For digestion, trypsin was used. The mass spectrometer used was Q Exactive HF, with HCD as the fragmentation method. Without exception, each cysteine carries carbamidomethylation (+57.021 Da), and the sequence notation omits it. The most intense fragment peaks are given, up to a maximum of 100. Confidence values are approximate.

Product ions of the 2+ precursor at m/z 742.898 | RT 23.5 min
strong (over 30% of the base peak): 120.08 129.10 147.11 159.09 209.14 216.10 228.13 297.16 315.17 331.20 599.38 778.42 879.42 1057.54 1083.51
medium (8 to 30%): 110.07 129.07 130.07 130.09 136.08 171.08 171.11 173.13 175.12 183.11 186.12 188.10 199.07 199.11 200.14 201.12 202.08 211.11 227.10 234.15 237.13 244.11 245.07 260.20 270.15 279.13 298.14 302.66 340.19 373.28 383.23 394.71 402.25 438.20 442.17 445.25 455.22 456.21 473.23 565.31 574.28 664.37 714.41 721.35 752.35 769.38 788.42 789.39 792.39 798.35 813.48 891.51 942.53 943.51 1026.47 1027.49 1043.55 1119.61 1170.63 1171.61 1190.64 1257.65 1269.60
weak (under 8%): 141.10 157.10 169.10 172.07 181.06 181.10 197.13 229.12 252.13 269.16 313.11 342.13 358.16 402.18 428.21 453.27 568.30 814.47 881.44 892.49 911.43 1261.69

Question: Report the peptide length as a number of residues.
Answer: 13 residues.

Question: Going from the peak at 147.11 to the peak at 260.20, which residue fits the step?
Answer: Measured gap 113.09 versus residue mass 113.08: a match to leucine or isoleucine (L/I).

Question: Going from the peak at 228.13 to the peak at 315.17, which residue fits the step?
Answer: With a residue mass of 87.03, serine (S) matches the gap of 87.04.

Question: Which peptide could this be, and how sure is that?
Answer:
  LNSLDEVDPELLK 99%

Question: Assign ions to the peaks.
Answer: y1-H2O = 129.10 | y1-NH3 = 130.09 | y1 = 147.11 | a2 = 200.14 | b2-NH3 = 211.11 | b2 = 228.13 | y2 = 260.20 | b3-H2O = 297.16 | b3-NH3 = 298.14 | b3 = 315.17 | internal PEL = 340.19 | y3 = 373.28 | internal PELL = 453.27 | internal DPEL = 455.22 | y5 = 599.38 | y6 = 714.41 | y7 = 813.48 | y8 = 942.53 | y9 = 1057.54 | y10 = 1170.63 | y11 = 1257.65
Looks chimeric with: GKESAPAQPTAADLINVYNIR [z=3] - y1 = 175.12 | b2 = 186.12 | y3 = 402.25 | b5 = 473.23 | y4 = 565.31 | y5 = 664.37 | b8 = 769.38 | y6 = 778.42 | y7 = 891.51 | y11 = 1261.69